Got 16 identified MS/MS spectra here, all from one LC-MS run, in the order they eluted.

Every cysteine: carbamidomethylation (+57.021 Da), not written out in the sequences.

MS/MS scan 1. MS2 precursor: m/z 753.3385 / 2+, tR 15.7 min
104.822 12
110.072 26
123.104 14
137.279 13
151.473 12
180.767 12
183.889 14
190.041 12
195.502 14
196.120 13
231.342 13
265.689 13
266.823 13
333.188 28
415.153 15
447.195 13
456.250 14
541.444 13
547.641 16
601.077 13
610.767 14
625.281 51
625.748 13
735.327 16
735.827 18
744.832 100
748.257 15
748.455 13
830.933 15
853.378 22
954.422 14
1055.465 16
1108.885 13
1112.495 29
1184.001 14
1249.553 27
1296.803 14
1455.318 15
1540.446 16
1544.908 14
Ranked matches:
1) QQHGTTGGYAGDTGR (prob. 90%)
What each peak is:
333.188  y3
853.378  y9
954.422  y10
1055.465  y11
1112.495  y12
1249.553  y13
625.281  y13++
744.832  precursor-NH3++
110.072  imm H

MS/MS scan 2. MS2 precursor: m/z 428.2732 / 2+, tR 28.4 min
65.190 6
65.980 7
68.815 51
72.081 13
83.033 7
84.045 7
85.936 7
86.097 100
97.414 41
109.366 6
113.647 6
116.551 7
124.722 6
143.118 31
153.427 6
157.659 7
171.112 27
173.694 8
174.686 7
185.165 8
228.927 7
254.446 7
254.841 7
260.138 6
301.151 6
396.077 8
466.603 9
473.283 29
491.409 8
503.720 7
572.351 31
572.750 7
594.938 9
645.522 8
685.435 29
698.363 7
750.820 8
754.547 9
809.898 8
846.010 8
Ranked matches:
1) AVIVLQGR (prob. 90%)
What each peak is:
473.283  y4
572.351  y5
685.435  y6
171.112  b2
143.118  a2
72.081  imm V
84.045  imm Q-NH3
86.097  imm L/I

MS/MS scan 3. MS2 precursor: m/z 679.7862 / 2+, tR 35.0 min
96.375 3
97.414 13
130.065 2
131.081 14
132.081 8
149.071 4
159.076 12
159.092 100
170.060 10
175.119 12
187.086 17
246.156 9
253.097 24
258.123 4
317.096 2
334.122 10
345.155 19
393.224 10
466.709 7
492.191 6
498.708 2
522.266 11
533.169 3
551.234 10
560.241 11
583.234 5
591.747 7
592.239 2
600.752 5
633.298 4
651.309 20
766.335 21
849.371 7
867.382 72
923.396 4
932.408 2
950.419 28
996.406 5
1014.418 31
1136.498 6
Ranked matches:
1) SAWM[Oxidation]TDEEFAR (prob. 99%)
What each peak is:
175.119  y1
246.156  y2
393.224  y3
522.266  y4
651.309  y5
766.335  y6
867.382  y7
1014.418  y8
600.752  y9++
159.076  b2
345.155  b3
492.191  b4
633.298  y5-H2O
849.371  y7-H2O
950.419  y8-CH4SO
996.406  y8-H2O
498.708  y8-H2O++
1136.498  y9-CH4SO
591.747  y9-H2O++
592.239  y9-NH3++
131.081  a2
258.123  internal AW
334.122  internal WM[Oxidation]
159.092  imm W

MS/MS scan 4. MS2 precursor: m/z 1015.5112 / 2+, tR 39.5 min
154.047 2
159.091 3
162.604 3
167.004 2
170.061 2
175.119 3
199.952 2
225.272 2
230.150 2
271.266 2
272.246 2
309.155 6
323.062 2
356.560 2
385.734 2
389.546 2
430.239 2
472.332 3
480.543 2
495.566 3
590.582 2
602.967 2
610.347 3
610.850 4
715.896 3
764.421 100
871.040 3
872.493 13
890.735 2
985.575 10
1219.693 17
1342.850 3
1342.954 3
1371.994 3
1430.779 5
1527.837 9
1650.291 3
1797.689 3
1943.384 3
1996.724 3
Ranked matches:
1) NSWDPPNPHIGINVNSIR (prob. 90%)
What each peak is:
175.119  y1
872.493  y8
985.575  y9
1219.693  y11
610.347  y11++
1430.779  y13
715.896  y13++
1527.837  y14
764.421  y14++
309.155  internal PPN
159.091  imm W
610.850  y11++ isotope

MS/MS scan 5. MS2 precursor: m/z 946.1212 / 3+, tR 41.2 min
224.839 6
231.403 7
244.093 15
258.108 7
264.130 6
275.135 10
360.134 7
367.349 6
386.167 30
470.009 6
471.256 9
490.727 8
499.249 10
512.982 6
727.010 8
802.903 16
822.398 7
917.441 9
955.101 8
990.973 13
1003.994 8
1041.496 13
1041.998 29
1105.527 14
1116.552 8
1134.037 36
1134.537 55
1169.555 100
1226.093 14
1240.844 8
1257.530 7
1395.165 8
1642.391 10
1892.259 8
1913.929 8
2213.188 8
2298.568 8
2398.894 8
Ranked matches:
1) AADQIAGQTFNDVGRFDEEGVVNVER (prob. 90%)
What each peak is:
802.903  y14++
917.441  y16++
990.973  y17++
1041.496  y18++
1105.527  y19++
1134.037  y20++
1169.555  y21++
1226.093  y22++
258.108  b3
386.167  b4
499.249  b5
471.256  a5
244.093  internal DQ
1041.998  y18++ isotope
1134.537  y20++ isotope

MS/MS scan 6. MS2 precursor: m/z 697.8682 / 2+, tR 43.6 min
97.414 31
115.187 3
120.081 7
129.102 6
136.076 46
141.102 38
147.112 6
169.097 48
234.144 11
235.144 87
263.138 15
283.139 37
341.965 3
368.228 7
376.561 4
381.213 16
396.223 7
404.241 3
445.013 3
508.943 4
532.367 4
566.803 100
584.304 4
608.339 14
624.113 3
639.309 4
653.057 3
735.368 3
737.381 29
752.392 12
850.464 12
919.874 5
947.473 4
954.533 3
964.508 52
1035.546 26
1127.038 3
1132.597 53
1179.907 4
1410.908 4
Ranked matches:
1) YVPANIENIFSK (prob. 99%)
What each peak is:
147.112  y1
234.144  y2
381.213  y3
608.339  y5
737.381  y6
850.464  y7
964.508  y8
1035.546  y9
1132.597  y10
566.803  y10++
263.138  b2
129.102  y1-H2O
947.473  y8-NH3
235.144  a2
141.102  internal PA-CO
169.097  internal PA
283.139  internal PAN
396.223  internal PANI
639.309  internal PANIEN
120.081  imm F
136.076  imm Y

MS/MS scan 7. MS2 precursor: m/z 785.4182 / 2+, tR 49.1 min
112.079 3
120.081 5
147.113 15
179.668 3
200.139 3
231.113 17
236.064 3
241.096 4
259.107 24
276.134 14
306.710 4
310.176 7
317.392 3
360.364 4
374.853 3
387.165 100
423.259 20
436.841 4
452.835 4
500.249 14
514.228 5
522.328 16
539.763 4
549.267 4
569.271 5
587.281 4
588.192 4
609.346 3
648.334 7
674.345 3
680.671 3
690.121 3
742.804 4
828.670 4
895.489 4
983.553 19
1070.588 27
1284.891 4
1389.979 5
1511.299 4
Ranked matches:
1) [Gln->pyro-Glu]-QFQLSAQYVVLYK (prob. 99%)
What each peak is:
147.113  y1
310.176  y2
423.259  y3
522.328  y4
983.553  y8
1070.588  y9
259.107  b2
387.165  b3
500.249  b4
587.281  b5
895.489  y7-NH3
241.096  b2-H2O
569.271  b5-H2O
231.113  a2
276.134  internal FQ
120.081  imm F

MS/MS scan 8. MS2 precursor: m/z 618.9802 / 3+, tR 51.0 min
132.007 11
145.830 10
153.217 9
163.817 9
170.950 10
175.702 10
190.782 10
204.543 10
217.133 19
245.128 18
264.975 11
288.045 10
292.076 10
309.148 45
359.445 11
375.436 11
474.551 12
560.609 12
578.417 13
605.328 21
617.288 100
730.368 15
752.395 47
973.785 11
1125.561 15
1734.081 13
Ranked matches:
1) KESLFFPFELPSEER (prob. 90%)
What each peak is:
617.288  y5
309.148  y5++
730.368  y6
605.328  b5
752.395  b6
1125.561  b9
217.133  internal FP-CO
245.128  internal FP

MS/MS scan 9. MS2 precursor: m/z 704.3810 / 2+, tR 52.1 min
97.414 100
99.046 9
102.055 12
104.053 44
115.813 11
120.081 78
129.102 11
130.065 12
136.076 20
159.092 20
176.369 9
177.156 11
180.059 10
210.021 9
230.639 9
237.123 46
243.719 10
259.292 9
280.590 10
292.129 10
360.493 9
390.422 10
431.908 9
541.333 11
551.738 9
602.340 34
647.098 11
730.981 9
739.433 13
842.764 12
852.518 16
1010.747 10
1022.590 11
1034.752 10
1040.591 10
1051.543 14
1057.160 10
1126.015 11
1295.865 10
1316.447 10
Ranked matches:
1) GEIKLPTLSTMFA (prob. 90%)
What each peak is:
237.123  y2
541.333  b5
739.433  b7
852.518  b8
1040.591  b10
602.340  y11-H2O++
1022.590  b10-H2O
102.055  imm E
104.053  imm M
120.081  imm F

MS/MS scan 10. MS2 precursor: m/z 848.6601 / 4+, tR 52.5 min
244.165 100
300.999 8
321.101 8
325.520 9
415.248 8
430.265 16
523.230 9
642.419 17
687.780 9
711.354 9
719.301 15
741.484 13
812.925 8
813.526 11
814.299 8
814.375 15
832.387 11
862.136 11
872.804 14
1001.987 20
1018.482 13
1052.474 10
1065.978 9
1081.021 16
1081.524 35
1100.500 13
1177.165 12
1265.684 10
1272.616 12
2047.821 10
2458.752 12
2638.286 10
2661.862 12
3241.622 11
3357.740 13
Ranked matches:
1) AIECTGSIQASISAFECTHDGWGTAVLVSVPK (prob. 90%)
What each peak is:
244.165  y2
430.265  y4
642.419  y6
741.484  y7
1001.987  y18++
1081.021  y20++
719.301  b7
832.387  b8
814.375  b8-H2O
1100.500  b11-H2O
1081.524  y20++ isotope

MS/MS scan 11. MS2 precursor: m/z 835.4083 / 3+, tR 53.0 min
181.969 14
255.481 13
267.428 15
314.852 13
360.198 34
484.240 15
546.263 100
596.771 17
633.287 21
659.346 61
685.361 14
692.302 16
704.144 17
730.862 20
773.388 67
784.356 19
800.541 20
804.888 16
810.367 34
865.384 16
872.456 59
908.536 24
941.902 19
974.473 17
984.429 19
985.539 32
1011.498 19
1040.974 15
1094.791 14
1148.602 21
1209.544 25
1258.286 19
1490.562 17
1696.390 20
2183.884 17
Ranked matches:
1) TGDLYM[Oxidation]IPSGSAFYLVNIGEGQR (prob. 90%)
What each peak is:
360.198  y3
546.263  y5
659.346  y6
773.388  y7
872.456  y8
985.539  y9
1148.602  y10
810.367  b7
1209.544  b12
633.287  b6-CH4SO

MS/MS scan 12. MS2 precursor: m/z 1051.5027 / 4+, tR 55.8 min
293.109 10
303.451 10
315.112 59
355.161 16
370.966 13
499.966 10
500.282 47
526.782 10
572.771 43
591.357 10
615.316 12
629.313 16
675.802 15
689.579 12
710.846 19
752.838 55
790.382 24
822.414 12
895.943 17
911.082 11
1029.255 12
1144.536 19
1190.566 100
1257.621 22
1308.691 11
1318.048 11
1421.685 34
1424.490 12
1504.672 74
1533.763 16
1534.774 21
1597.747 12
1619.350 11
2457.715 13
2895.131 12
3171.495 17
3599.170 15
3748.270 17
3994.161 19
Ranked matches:
1) RPSYTNAPQEIYIQQGSGIFGMIFPGCPSTFEEPQQK (prob. 90%)
What each peak is:
500.282  y4
1190.566  y10
675.802  y11++
1504.672  y13
752.838  y13++
790.382  b7
1144.536  b10
572.771  b10++
1257.621  b11
710.846  b12++
1533.763  b13
3171.495  y28-NH3
822.414  b14-H2O++
315.112  internal PGC
355.161  internal PQE
1534.774  b13 isotope

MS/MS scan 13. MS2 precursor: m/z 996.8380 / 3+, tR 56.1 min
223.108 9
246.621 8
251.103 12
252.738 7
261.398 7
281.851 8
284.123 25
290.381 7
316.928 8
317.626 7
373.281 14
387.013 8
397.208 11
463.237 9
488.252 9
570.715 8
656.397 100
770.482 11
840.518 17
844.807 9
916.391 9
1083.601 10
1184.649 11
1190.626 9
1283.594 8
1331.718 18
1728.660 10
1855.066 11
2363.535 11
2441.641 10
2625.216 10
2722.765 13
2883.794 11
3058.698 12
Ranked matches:
1) YSVEMSAVVYKDWVFTDQALPADLIK (prob. 90%)
What each peak is:
373.281  y3
656.397  y6
840.518  y8
1083.601  y10
1184.649  y11
1331.718  y12
251.103  b2
223.108  a2
284.123  internal PAD
397.208  internal LPAD

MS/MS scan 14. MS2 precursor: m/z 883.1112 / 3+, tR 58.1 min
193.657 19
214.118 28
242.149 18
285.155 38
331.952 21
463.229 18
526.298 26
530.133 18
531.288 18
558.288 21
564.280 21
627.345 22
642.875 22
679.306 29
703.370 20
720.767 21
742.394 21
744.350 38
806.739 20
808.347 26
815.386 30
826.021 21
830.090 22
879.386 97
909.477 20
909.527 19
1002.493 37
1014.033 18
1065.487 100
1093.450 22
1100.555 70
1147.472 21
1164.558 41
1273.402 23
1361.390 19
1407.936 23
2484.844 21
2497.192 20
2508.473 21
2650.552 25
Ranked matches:
1) AAAAAGLTVAEVTGSNVVSVAEDELM[Oxidation]R (prob. 90%)
What each peak is:
564.280  y4
679.306  y5
808.347  y6
879.386  y7
1065.487  y9
1164.558  y10
214.118  b3
285.155  b4
526.298  b7
627.345  b8
744.350  y6-CH4SO
815.386  y7-CH4SO
1100.555  y10-CH4SO
242.149  internal AGL

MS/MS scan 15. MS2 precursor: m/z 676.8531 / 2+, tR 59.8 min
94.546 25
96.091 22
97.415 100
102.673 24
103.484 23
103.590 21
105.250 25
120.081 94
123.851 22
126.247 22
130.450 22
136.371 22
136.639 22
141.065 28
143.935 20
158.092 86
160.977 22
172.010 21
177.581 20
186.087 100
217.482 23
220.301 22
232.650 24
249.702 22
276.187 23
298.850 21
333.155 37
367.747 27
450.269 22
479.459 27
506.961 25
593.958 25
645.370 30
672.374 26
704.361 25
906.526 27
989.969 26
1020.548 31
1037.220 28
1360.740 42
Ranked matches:
1) NAFDIFGWLAAK (prob. 90%)
What each peak is:
645.370  y6
1020.548  y9
186.087  b2
333.155  b3
158.092  a2
120.081  imm F

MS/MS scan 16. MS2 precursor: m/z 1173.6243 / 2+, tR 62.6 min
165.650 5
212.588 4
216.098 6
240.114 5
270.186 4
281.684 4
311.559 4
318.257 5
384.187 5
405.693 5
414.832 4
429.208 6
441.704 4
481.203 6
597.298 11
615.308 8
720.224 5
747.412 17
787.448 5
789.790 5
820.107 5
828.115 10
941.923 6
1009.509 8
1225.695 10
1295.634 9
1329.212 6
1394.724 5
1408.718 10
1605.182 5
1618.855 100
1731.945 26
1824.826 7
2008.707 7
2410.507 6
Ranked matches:
1) SVSQNVLPLLQSAFDLNFTPR (prob. 90%)
What each peak is:
747.412  y6
1009.509  y8
1295.634  y11
1408.718  y12
1618.855  y14
1731.945  y15
615.308  b6
384.187  b4-H2O
597.298  b6-H2O
216.098  internal SQ
429.208  internal VSQN

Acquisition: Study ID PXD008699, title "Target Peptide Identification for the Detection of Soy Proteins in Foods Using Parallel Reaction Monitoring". The material is from Glycine max. Soy ingredients extracted in 50 mM Tris-HCl pH 8.6 with 6 M urea, 20 mM DTT, 1% PVPP; in-solution trypsin digestion, C18 spin column cleanup; LC-MS/MS top 10 data-dependent acquisition on Q Exactive Plus Orbitrap. Conditions of this sample: material: seed (soy ingredient); extract: Tris-HCl urea DTT PVPP buffer, tryptic digest. Cleavage enzyme: trypsin. Fragmentation technique: HCD.